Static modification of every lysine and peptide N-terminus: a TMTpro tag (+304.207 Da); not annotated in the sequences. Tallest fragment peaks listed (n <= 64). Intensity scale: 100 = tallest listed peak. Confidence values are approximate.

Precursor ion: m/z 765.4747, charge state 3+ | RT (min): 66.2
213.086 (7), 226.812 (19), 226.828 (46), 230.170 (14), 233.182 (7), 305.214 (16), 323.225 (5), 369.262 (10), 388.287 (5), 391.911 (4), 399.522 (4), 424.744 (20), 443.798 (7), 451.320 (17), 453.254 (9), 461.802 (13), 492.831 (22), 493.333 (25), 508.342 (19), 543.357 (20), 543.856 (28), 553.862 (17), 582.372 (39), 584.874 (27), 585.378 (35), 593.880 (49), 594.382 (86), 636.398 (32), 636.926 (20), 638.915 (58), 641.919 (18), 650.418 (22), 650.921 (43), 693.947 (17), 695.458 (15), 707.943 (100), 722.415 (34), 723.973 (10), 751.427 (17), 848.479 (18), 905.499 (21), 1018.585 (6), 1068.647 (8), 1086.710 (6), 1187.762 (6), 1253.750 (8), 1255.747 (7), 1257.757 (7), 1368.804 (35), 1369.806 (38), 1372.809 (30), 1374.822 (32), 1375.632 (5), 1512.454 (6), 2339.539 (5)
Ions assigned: {"451.32": "y1", "508.34": "y2", "636.40": "y4", "751.43": "y5", "848.48": "y6", "424.74": "y6++", "905.50": "y7", "453.25": "y7++", "1018.59": "y8", "1372.81": "y12", "369.26": "b1++", "461.80": "b3++", "553.86": "b5++", "582.37": "b6++", "638.92": "b7++", "695.46": "b8++", "723.97": "b9++", "305.21": "cleaved tag"}
Putative IDs:
1) KGQLAGLIGPN[+0.9840]GAGK: 99%
Chemical formula: C84[13C]21H179N21[15N]6O28 | Calculated mass: 2293.3940 Da | Explained intensity: 31% | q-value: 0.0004 | Source protein: Branched-chain amino acid transport system (livG, Q6MHZ6) | Precursor neutral mass: 2293.402 Da

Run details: Protease for the digest: trypsin. Instrument: Orbitrap Fusion Lumos.